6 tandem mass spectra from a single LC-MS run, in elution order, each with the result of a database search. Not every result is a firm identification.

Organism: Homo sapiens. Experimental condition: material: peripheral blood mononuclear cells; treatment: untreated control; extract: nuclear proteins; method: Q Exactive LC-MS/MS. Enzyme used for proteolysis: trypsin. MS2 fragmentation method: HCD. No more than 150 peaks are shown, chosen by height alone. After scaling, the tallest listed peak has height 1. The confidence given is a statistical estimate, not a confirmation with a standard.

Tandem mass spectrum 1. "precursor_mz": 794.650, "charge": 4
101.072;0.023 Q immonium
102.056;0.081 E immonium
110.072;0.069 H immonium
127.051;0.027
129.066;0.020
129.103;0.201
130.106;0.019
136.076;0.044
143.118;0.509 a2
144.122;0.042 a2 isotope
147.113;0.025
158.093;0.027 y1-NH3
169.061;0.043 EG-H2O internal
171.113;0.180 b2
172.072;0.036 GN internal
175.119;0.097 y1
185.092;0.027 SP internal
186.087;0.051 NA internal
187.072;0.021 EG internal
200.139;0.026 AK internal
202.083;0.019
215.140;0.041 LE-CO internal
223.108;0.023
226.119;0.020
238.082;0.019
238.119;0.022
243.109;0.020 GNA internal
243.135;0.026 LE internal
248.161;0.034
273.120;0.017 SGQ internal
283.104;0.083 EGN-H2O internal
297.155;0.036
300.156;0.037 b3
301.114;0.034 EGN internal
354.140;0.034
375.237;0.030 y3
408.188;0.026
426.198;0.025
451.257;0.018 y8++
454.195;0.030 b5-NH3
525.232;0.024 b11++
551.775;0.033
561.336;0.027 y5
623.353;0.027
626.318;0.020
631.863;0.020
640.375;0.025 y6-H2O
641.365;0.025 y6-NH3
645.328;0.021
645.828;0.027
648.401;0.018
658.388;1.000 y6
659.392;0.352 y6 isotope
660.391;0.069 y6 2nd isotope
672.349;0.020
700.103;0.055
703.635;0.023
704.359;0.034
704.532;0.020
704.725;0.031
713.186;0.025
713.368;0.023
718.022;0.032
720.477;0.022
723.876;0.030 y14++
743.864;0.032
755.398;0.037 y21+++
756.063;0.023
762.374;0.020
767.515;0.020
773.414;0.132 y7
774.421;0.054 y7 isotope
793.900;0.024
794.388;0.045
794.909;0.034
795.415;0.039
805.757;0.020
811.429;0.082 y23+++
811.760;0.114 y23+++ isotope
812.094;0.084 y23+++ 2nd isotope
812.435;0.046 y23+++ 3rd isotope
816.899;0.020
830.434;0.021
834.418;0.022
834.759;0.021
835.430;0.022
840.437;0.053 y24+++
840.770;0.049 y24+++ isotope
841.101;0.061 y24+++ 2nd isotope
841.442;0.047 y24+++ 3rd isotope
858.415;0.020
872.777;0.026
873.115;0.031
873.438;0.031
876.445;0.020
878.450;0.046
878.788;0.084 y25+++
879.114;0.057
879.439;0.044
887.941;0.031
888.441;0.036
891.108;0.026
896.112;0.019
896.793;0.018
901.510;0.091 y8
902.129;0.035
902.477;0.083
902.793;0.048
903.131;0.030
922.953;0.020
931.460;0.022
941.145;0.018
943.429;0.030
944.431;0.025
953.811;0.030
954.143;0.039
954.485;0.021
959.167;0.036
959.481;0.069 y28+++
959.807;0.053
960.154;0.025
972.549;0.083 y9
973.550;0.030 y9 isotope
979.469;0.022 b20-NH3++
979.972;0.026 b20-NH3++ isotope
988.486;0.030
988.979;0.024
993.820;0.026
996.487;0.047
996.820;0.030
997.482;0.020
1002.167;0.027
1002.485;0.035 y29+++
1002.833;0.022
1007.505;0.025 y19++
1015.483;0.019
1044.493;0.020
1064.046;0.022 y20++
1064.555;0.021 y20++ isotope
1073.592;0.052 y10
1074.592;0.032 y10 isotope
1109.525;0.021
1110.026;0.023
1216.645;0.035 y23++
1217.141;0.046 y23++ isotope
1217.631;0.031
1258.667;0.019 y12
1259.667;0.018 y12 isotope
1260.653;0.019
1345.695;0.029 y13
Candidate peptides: {"GLEGNAN(+0.98)SPAHLRGPEQTSGQTAKDPSVSIR": "uncertain", "GLEGN(+0.98)ANSPAHLRGPEQTSGQTAKDPSVSIR": "outside chance", "GLEGNANSPAHLRGPEQTSGQTAKDPSVSIR isolated at M+1": "outside chance", "GLEGNANSPAHLRGPEQ(+0.98)TSGQTAKDPSVSIR": "outside chance"}
Source protein: Biorientation of chromosomes in cell division protein 1-like 1 (BOD1L1, Q8NFC6)

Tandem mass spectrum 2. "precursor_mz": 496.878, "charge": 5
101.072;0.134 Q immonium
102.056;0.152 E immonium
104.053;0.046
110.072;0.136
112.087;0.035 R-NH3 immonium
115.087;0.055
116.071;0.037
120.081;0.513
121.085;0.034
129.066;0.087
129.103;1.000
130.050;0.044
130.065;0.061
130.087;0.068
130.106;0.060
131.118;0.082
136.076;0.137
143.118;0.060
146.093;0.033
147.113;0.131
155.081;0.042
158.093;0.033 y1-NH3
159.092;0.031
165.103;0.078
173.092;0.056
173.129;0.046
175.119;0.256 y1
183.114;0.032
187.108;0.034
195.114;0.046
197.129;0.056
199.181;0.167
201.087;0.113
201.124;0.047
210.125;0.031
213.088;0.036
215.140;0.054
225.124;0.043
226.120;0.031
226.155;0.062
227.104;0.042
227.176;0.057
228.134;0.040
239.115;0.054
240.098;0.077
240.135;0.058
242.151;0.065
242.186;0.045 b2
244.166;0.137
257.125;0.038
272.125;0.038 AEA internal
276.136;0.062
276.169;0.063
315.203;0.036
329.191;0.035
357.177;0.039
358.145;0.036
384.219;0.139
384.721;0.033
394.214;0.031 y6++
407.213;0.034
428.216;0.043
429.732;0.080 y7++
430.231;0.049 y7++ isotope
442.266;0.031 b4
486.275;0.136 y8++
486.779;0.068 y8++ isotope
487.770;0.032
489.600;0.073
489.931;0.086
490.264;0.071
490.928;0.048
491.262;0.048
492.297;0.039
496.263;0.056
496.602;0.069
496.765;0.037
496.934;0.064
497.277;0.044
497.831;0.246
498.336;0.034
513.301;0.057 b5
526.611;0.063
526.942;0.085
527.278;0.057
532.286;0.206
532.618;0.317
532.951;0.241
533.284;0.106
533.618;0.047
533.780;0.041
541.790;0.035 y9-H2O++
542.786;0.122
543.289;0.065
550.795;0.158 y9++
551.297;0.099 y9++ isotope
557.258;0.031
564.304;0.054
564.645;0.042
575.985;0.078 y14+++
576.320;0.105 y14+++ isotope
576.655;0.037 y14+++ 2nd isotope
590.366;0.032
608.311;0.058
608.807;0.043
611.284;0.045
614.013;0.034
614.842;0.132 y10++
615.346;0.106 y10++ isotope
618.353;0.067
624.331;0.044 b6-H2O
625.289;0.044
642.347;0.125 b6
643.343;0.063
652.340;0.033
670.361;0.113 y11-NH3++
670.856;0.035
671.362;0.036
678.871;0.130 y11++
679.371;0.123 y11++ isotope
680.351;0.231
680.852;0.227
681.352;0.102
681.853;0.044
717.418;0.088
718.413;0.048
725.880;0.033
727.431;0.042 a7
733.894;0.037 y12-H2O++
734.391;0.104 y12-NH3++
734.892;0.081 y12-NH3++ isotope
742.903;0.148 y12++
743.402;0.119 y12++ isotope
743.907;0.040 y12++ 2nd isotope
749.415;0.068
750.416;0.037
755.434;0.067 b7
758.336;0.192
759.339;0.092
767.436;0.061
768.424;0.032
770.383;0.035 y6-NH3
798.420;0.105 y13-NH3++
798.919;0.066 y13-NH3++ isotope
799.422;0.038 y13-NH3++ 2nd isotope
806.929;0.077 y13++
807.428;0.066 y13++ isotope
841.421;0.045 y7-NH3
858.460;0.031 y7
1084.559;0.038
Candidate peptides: {"LKAEAELLQQQKELAQEQARR": "secure"}
Source protein: Plectin (PLEC, Q15149)

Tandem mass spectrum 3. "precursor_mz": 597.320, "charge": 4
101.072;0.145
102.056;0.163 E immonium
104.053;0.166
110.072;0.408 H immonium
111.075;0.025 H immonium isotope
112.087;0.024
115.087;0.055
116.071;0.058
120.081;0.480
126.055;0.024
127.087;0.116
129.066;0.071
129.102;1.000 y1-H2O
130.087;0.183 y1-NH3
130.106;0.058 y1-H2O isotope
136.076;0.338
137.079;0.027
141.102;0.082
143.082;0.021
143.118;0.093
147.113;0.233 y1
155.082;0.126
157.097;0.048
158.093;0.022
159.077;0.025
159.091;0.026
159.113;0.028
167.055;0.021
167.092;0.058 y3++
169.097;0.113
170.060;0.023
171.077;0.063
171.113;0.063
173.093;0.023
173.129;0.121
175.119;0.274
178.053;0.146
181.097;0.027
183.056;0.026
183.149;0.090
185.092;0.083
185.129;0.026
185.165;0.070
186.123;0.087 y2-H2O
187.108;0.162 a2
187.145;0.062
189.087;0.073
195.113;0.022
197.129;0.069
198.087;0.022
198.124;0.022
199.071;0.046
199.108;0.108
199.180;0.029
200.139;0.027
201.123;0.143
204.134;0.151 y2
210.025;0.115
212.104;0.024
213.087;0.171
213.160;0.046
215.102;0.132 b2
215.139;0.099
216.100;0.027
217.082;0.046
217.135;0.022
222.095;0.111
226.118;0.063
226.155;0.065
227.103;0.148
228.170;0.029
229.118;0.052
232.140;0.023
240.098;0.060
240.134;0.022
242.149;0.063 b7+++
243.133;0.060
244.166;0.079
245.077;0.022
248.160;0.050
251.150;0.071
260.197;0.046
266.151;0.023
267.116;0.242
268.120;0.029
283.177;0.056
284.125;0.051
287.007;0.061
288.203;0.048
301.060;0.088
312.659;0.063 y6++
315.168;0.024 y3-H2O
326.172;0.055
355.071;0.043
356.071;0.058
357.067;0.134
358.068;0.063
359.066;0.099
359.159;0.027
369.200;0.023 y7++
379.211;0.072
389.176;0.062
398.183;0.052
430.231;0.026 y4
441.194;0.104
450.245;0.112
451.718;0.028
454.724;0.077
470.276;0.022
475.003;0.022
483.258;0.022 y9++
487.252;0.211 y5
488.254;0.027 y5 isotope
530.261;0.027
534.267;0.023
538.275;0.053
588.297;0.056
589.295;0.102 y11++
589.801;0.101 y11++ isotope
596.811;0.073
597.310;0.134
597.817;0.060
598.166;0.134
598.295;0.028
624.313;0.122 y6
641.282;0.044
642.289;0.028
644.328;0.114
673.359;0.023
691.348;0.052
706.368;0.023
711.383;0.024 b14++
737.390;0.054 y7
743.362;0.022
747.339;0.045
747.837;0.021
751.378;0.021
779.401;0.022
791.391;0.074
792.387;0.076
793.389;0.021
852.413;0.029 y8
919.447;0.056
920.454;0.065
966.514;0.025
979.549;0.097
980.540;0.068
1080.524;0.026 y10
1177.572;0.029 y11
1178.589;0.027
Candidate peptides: {"VDVKGPKVGIDTPDIDIHGPEGK": "probable"}
Source protein: Neuroblast differentiation-associated protein AHNAK (AHNAK, Q09666)

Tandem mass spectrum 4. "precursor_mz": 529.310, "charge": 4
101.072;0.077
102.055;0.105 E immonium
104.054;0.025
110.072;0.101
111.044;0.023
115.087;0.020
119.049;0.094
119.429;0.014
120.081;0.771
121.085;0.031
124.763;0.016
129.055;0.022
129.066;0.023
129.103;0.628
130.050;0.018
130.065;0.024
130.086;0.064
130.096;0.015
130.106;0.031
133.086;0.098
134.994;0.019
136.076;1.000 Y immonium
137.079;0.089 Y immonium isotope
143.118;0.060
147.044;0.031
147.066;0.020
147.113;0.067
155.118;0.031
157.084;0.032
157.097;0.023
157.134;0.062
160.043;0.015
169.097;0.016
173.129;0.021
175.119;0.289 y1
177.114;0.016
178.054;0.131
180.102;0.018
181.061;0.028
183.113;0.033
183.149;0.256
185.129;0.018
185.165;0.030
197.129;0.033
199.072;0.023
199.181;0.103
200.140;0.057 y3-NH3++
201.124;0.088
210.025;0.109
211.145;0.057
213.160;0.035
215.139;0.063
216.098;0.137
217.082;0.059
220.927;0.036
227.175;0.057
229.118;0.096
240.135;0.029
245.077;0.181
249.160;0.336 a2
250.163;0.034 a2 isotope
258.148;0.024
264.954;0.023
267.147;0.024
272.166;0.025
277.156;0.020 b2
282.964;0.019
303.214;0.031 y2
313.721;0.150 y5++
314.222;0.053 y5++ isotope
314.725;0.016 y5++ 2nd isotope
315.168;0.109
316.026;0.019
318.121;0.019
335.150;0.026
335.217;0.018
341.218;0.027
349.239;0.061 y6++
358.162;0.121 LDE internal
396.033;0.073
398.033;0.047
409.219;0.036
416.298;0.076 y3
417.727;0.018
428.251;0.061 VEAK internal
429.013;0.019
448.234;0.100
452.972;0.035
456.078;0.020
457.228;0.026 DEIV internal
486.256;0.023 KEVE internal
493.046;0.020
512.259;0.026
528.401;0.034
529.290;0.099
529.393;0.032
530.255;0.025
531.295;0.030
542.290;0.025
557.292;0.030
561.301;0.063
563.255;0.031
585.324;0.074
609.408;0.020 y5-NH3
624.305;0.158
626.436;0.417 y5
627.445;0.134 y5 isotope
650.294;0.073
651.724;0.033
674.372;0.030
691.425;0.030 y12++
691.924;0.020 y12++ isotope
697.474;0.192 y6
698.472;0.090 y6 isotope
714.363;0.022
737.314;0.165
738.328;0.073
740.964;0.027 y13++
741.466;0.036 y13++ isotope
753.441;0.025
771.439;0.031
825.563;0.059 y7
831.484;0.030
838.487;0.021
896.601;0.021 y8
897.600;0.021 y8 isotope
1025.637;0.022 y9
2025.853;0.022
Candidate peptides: {"YLDEIVKEVEAKAPILKR": "secure"}
Source protein: Nucleoprotein TPR (TPR, P12270)

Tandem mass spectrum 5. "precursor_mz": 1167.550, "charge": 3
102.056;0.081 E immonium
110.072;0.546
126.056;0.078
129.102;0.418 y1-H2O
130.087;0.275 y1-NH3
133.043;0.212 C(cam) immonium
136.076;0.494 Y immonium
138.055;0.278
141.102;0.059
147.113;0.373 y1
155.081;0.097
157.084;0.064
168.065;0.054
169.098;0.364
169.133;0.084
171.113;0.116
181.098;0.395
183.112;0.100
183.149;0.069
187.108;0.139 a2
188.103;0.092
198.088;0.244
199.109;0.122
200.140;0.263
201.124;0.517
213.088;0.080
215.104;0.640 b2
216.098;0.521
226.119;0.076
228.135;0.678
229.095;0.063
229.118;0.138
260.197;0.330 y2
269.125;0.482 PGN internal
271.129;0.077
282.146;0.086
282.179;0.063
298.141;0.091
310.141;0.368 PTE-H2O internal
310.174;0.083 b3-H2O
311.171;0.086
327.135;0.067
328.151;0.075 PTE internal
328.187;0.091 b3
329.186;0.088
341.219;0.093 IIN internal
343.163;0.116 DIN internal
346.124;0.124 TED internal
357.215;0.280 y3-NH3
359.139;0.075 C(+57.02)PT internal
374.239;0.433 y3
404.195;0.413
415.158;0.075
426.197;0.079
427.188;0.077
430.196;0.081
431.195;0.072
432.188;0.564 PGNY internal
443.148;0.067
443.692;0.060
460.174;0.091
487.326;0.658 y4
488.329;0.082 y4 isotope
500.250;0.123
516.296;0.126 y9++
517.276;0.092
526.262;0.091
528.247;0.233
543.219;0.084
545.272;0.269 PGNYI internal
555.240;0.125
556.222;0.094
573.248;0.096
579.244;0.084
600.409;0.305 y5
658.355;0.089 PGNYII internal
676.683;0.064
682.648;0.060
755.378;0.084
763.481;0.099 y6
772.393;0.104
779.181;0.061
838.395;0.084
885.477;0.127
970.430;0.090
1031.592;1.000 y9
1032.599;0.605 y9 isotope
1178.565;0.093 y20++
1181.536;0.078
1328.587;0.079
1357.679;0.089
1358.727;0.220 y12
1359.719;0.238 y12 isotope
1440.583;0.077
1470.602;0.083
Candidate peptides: {"VDINTEDLEDGTC(+57.02)RVTYC(+57.02)PTEPGNYIINIK isolated at M+1": "favoured", "VDIN(+0.98)TEDLEDGTC(+57.02)RVTYC(+57.02)PTEPGNYIINIK": "outside chance"}
Source protein: Filamin-A (FLNA, P21333)

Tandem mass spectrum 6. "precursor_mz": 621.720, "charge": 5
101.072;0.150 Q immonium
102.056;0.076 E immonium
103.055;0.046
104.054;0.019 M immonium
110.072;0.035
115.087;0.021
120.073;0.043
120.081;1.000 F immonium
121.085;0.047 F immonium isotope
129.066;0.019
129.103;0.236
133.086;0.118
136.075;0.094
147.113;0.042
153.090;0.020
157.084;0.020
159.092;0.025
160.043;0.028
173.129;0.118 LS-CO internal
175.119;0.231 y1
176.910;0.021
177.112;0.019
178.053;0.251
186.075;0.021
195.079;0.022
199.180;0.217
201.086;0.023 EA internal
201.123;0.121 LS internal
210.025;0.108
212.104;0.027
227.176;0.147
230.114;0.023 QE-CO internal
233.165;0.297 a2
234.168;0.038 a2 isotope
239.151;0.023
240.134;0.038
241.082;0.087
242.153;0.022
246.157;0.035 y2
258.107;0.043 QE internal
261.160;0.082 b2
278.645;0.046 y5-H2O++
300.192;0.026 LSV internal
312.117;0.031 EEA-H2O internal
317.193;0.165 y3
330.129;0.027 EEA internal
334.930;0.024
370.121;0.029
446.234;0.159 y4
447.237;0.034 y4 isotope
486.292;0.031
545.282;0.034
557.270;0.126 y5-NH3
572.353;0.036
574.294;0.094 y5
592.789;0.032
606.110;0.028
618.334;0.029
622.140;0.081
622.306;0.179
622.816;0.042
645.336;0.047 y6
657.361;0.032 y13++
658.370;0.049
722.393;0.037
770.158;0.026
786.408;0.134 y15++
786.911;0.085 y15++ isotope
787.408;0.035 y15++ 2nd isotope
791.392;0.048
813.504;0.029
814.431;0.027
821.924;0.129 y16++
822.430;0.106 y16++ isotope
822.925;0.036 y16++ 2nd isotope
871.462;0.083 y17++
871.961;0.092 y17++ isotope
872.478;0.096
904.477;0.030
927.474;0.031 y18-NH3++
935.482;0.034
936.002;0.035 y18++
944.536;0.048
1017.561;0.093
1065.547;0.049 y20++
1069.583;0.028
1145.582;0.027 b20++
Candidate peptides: {"FLQEEAEKMKQ(+0.98)VAEEAARLSVAAQEAAR": "favoured", "FLQ(+0.98)EEAEKMKQVAEEAARLSVAAQEAAR": "outside chance"}
Source protein: Plectin (PLEC, Q15149)